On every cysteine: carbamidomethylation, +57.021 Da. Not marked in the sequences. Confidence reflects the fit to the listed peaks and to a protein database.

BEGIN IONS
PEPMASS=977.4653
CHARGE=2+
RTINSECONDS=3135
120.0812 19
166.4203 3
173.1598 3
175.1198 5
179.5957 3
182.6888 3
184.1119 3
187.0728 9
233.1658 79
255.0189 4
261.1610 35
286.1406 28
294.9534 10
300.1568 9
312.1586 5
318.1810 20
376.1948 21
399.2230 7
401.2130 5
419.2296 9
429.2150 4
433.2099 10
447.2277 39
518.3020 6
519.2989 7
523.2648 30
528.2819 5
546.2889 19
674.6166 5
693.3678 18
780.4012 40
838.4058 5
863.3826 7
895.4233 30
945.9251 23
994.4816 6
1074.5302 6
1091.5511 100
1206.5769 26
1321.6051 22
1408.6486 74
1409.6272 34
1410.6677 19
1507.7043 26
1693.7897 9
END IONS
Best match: FIGEVSDDPVDSGLFSNR (0.99)
Error: +2.3 ppm | Share of listed intensity explained: 84% | Bonds covered: 14 of 17 | Protein's organism: Homo sapiens
Peak assignments: y1+ = 175.1198 | y3+ = 376.1948 | y4+ = 523.2648 | y6+ = 693.3678 | y7+ = 780.4012 | y8+ = 895.4233 | y9+ = 994.4816 | y10+ = 1091.5511 | y11+ = 1206.5769 | y12+ = 1321.6051 | y13+ = 1408.6486 | y14+ = 1507.7043 | y16+ = 1693.7897 | b2+ = 261.1610 | b3+ = 318.1810 | b4+ = 447.2277 | b5+ = 546.2889 | b8+ = 863.3826 | y10-NH3+ = 1074.5302 | b4-H2O+ = 429.2150 | b5-H2O+ = 528.2819 | a2+ = 233.1658 | a4+ = 419.2296 | a5+ = 518.3020 | internal GE = 187.0728 | internal GEV = 286.1406 | internal IGE = 300.1568 | internal DPV = 312.1586 | internal IGEV = 399.2230 | Imm-F = 120.0812

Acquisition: The biological material was derived from Homo sapiens. Fragmentation was carried out by HCD.